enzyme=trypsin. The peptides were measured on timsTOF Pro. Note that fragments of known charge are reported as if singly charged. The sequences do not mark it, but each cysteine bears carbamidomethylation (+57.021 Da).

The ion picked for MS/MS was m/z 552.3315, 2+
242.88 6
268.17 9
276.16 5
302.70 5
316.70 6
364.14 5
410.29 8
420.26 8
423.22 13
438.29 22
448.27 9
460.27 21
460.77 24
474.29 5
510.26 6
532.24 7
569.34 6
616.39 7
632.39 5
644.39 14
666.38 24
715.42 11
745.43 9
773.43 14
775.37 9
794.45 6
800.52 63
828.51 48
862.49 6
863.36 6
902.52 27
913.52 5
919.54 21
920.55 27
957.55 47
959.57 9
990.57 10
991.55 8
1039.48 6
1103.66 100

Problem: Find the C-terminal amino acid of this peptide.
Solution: K, that is, lysine.

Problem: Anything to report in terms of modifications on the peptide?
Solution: Negative.

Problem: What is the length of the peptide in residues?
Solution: 10 amino acid residues.

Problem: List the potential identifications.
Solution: LAPRPPPVEK
Confidence in the match: 99%
Other possibilities: none close

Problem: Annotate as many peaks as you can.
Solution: 268.17 -> b_5^2 | 276.16 -> y_2 | 316.70 -> b_6^2 | 410.29 -> a_4 | 420.26 -> b_4-H2O | 423.22 -> PPVE internal | 438.29 -> b_4 | 448.27 -> PRPP internal | 460.27 -> y_8^2 | 460.77 -> y_8^2 M+1 | 632.39 -> b_6 | 644.39 -> PRPPPV internal | 666.38 -> y_6 | 800.52 -> a_8 | 828.51 -> b_8 | 902.52 -> y_8-NH3 | 919.54 -> y_8 | 957.55 -> b_9 | 990.57 -> y_9 | 1103.66 -> precursor

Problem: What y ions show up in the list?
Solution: y2, y6, y8 and y9.

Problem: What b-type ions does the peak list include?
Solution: b4, b5, b6, b8 and b9.

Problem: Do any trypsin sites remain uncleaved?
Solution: Count: 0.

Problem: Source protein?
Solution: Inositol 1,4,5-triphosphate receptor associated 1 (IRAG1, Q9Y6F6), residues 264 to 273.